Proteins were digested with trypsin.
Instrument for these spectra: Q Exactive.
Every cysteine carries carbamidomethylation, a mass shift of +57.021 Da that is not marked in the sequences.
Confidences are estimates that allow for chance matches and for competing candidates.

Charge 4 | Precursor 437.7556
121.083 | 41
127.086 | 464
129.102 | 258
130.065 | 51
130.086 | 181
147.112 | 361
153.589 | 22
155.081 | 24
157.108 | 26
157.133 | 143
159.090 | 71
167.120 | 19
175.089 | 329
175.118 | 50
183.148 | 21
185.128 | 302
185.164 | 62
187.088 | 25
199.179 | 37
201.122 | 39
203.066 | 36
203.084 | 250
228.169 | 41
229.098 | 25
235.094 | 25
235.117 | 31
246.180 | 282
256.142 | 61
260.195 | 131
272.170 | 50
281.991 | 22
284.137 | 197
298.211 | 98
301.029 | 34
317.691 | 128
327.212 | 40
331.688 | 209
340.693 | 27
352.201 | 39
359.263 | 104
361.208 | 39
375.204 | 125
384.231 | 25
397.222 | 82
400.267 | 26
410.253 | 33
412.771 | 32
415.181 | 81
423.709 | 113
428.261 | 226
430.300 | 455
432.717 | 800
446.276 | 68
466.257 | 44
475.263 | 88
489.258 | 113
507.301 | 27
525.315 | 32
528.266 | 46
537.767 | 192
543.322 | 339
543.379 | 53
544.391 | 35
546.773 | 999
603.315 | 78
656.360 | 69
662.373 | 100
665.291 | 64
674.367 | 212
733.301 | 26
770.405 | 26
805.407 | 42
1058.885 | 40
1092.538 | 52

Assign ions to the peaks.
129.102	y1-H2O
130.086	y1-NH3
147.112	y1
157.133	internal-IA-CO
185.128	internal-IA
201.122	internal-VT
203.066	internal-SD
228.169	y2-H2O
235.117	internal-PH
246.180	y2
298.211	internal-LIA
327.212	b3
331.688	b6++
359.263	y3
375.204	b7++
400.267	a4
410.253	b4-H2O
423.709	b8-H2O++
428.261	b4
430.300	y4
432.717	b8++
489.258	b9++
507.301	b5-H2O
525.315	b5
537.767	b10-H2O++
543.379	y5
546.773	b10++
603.315	b11++
662.373	b6
1092.538	b10

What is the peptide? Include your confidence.
RAVTPHSDIDLIALVK (confidence 99%)